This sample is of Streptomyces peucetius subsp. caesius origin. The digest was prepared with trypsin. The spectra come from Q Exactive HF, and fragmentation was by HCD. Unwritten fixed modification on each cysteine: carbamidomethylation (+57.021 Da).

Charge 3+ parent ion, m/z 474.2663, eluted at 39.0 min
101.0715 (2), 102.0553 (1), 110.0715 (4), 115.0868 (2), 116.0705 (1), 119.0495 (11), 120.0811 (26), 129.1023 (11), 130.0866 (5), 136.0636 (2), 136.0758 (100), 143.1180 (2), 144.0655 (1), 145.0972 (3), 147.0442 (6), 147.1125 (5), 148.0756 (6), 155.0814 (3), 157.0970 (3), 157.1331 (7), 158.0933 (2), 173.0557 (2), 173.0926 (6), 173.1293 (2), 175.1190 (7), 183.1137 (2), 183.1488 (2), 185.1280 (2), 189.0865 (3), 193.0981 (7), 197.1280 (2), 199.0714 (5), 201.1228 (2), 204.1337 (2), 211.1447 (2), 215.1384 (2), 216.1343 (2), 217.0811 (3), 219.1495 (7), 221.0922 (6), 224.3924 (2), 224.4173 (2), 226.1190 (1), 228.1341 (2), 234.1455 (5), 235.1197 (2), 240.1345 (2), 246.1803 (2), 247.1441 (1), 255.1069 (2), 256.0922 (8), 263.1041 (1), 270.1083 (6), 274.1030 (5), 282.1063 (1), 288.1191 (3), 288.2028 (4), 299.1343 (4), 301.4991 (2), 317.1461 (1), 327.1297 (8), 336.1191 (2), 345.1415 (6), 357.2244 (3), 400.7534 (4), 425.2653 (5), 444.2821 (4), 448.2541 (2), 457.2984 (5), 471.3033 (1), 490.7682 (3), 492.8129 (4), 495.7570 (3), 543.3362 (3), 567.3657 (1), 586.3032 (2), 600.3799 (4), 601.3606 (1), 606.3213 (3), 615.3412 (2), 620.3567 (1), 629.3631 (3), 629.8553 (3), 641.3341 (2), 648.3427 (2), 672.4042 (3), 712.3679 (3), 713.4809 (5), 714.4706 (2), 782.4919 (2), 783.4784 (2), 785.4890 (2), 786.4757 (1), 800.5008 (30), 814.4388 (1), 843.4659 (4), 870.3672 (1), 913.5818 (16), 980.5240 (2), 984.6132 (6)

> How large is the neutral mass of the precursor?
1419.777 Da [(m/z − 1.00728) × 3].

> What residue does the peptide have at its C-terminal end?
Lysine (K)

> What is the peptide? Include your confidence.
YGDTAISLRPLSK (high)

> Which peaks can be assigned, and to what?
y1 +K (147.11), y2 +S (234.15), y4 +PL (444.28), y5 +R (600.38), y7 +SL (800.50), y7++ (400.75), y8 +I (913.58), y8++ (457.30), y9 +A (984.61), y9++ (492.81), y10++ +T (543.34), y12++ +GD (629.36), b2 +YG (221.09), b3 +D (336.12), y1-H2O (129.10), y1-NH3 (130.09), y2-H2O (216.13), y7-H2O (782.49), y7-NH3 (783.48), y12-H2O++ (620.36), a2 (193.10), int TA-CO (145.10), int TA-H2O (155.08), int AI-CO (157.13), int GD (173.06), int TA (173.09), int IS-CO (173.13), int IS-H2O (183.11), int PL-CO (183.15), int AI (185.13), int DT-CO (189.09), int DT-H2O (199.07), int IS (201.12), int PL (211.14), int DT (217.08), int GDT-H2O (256.09), int DTA-H2O (270.11), int GDT (274.10), int DTA (288.12), int GDTA (345.14), int SLR (357.22), Imm-Y (136.08)